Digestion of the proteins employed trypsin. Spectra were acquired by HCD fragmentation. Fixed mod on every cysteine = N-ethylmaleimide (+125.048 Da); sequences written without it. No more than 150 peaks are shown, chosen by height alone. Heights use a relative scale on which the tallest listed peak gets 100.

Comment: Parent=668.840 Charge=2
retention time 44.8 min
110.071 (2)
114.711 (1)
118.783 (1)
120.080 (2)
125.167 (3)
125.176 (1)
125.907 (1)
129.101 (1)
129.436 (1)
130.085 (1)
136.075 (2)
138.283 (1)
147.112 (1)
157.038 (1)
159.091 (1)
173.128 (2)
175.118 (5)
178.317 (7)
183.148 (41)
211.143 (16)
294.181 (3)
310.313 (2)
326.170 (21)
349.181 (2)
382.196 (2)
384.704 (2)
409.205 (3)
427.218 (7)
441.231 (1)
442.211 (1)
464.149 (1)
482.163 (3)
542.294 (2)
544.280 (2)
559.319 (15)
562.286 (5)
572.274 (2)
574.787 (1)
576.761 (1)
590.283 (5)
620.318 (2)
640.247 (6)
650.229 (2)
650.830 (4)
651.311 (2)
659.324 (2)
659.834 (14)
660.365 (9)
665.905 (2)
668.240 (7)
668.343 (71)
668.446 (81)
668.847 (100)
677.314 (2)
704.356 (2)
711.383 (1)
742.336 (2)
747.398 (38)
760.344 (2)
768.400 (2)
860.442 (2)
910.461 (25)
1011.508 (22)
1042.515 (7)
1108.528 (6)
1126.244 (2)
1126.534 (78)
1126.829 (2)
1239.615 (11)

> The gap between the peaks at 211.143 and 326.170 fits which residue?
Between the peaks lies a gap of 115.027, matching aspartate (D), for which the residue mass is 115.027.

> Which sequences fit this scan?
PIDTYSTPLSSR 99%

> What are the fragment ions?
175.118 [y1] | 349.181 [y3] | 559.319 [y5] | 660.365 [y6] | 747.398 [y7] | 910.461 [y8] | 1011.508 [y9] | 1126.534 [y10] | 1239.615 [y11] | 620.318 [y11++] | 211.143 [b2] | 326.170 [b3] | 427.218 [b4] | 590.283 [b5] | 677.314 [b6] | 542.294 [y5-NH3] | 1108.528 [y10-H2O] | 409.205 [b4-H2O] | 572.274 [b5-H2O] | 760.344 [b7-H2O] | 183.148 [a2] | 562.286 [a5] | 659.834 [parent-H2O++] | 136.075 [Y immonium]

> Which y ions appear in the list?
y1, y3, y5, y6, y7, y8, y9, y10 and y11.

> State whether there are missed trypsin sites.
No missed sites.

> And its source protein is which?
Adenylosuccinate lyase (RHTO0S_03e01728g, A0A061AKE8, Rhodotorula toruloides), residues 3 to 14; the same sequence is also encoded elsewhere (other genes: 1).